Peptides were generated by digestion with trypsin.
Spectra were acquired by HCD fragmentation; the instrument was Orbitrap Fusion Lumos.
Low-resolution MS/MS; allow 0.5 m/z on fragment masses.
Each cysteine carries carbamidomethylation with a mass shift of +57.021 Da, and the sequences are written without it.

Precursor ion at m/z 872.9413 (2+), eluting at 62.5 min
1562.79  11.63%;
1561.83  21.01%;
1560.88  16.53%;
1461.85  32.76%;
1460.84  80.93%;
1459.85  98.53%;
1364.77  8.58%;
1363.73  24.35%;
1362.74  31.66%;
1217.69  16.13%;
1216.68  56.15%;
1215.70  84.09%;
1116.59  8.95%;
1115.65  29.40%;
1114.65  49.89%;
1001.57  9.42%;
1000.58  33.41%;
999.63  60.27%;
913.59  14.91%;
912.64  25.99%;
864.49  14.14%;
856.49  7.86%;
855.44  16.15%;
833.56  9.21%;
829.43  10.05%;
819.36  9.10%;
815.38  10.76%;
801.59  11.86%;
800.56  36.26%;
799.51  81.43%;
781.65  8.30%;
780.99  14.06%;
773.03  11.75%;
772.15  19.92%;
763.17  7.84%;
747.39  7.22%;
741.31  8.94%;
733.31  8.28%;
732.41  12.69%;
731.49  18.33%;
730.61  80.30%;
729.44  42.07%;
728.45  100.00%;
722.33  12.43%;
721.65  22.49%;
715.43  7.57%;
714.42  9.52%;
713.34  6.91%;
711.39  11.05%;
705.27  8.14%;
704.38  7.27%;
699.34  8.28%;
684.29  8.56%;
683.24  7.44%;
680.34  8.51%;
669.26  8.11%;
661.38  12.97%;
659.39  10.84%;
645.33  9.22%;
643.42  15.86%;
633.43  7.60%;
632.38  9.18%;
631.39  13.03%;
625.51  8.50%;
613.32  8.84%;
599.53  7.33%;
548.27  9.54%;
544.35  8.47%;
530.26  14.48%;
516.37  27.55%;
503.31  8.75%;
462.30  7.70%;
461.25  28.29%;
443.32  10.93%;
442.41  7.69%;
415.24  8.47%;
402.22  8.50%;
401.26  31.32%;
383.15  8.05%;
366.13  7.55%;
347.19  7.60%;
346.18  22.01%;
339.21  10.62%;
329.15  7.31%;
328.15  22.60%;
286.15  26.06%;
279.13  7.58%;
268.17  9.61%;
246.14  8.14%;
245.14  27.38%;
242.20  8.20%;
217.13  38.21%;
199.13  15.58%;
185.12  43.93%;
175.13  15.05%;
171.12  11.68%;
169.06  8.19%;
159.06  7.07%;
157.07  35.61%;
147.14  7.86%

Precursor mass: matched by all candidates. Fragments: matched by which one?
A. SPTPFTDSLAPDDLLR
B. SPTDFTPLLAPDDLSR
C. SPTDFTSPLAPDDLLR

A, SPTPFTDSLAPDDLLR.

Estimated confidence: almost certain
Peak assignments: [(157.07, "a2+ or y1-H2O+"), (175.13, "y1+"), (185.12, "b2+"), (268.17, "b3-H2O+"), (286.15, "b3+"), (383.15, "b4+"), (401.26, "y3+"), (402.22, "y3+ 13C"), (516.37, "y4+"), (530.26, "b5+"), (599.53, "y11-H2O++"), (613.32, "b6-H2O+ or y5-H2O+"), (631.39, "b6+ or y5+"), (711.39, "y6-NH3+"), (728.45, "y6+"), (729.44, "y6+ 13C"), (730.61, "y13++"), (780.99, "y14++"), (799.51, "y7+"), (800.56, "y7+ 13C"), (815.38, "b8-H2O+"), (833.56, "b8+"), (912.64, "y8+"), (913.59, "y8+ 13C"), (999.63, "y9+"), (1000.58, "y9+ 13C"), (1114.65, "y10+"), (1115.65, "y10+ 13C"), (1215.70, "y11+"), (1216.68, "y11+ 13C"), (1362.74, "y12+"), (1363.73, "y12+ 13C"), (1459.85, "y13+"), (1460.84, "y13+ 13C"), (1560.88, "y14+")]